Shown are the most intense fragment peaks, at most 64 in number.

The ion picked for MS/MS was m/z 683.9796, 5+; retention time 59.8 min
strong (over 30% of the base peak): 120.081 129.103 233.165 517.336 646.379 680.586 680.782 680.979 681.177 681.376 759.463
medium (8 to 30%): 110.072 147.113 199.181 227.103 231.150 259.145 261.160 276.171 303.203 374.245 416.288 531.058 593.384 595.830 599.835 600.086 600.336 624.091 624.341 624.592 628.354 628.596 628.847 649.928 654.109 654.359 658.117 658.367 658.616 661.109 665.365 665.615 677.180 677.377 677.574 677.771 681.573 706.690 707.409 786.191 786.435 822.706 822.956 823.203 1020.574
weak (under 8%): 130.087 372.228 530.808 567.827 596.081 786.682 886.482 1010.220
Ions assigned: 147.113 = y1; 303.203 = y3; 416.288 = y4; 517.336 = y5; 646.379 = y6; 759.463 = y7; 1020.574 = y9; 706.690 = y18+++; 658.367 = y28^5; 276.171 = b2; 593.384 = b10++; 649.928 = b11++; 707.409 = b18+++; 886.482 = b22+++; 129.103 = y1-H2O; 130.087 = y1-NH3; 259.145 = b2-NH3; 372.228 = b3-NH3; 374.245 = internal-FLL; 110.072 = immonium H; 120.081 = immonium F
ID: KFLLLGLRPFIPEKDSQHFENFLETIGVK [90%]
Modified residues: none | Molecular formula: C162H251N39O42 | Calculated mass: 3414.8704 Da | Precursor mass error: -2.6 ppm | Matched intensity: 38% | Backbone bonds with an ion: 12 of 28 | Protein match: Cerebral cavernous malformations 2 protein (CCM2, Q9BSQ5) | Residues: 347-375 | Neutral mass: 3414.862 Da

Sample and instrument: The sample analysed here came from Homo sapiens. Enzyme used for proteolysis: trypsin. Precursors were fragmented using HCD.